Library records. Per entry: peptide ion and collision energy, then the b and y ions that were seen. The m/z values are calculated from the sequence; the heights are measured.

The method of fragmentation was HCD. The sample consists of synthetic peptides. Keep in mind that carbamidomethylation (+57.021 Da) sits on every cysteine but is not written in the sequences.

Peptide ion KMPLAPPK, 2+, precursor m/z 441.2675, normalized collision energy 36
147.113 (66)(y1) 244.166 (274)(y2) 260.143 (40)(b2) 311.700 (68)(y6²⁺) 341.218 (1000)(y3) 357.195 (3)(b3)
412.255 (176)(y4) 470.280 (5)(b4) 525.340 (34)(y5) 541.317 (49)(b5) 622.392 (254)(y6) 638.369 (3)(b6)
753.433 (20)(y7)

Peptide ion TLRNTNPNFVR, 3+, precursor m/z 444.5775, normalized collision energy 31
175.119 (194)(y1) 211.132 (8)(y3²⁺) 215.139 (46)(b2) 243.145 (7)(b4²⁺) 274.187 (115)(y2) 293.669 (19)(b5²⁺)
316.679 (681)(y5²⁺) 350.690 (53)(b6²⁺) 371.240 (45)(b3) 399.217 (40)(b7²⁺) 421.256 (436)(y3) 424.225 (9)(y7²⁺)
456.238 (5)(b8²⁺) 485.283 (124)(b4) 529.773 (5)(b9²⁺) 535.299 (516)(y4) 559.297 (83)(y9²⁺) 586.331 (290)(b5)
615.839 (31)(y10²⁺) 632.352 (1000)(y5) 700.374 (600)(b6) 746.394 (15)(y6) 911.469 (10)(b8)

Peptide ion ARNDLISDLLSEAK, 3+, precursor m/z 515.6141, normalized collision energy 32
147.113 (46)(y1) 218.150 (145)(y2) 228.146 (10)(b2) 229.111 (50)(b4²⁺) 274.158 (5)(y5²⁺) 285.653 (28)(b5²⁺)
330.700 (14)(y6²⁺) 342.195 (35)(b6²⁺) 347.193 (45)(y3) 385.711 (27)(b7²⁺) 434.225 (338)(y4) 443.225 (24)(b8²⁺)
457.215 (503)(b4) 488.271 (5)(y9²⁺) 547.309 (350)(y5) 570.299 (1000)(b5) 660.393 (186)(y6) 683.383 (214)(b6)
770.416 (19)(b7) 775.420 (146)(y7) 862.452 (465)(y8) 885.442 (257)(b8) 975.536 (27)(y9) 998.527 (53)(b9)

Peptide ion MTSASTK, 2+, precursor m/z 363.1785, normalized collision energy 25
147.113 (155)(y1) 233.095 (150)(b2) 248.160 (83)(y2) 335.193 (145)(y3) 406.230 (87)(y4) 493.262 (834)(y5)
594.309 (1000)(y6)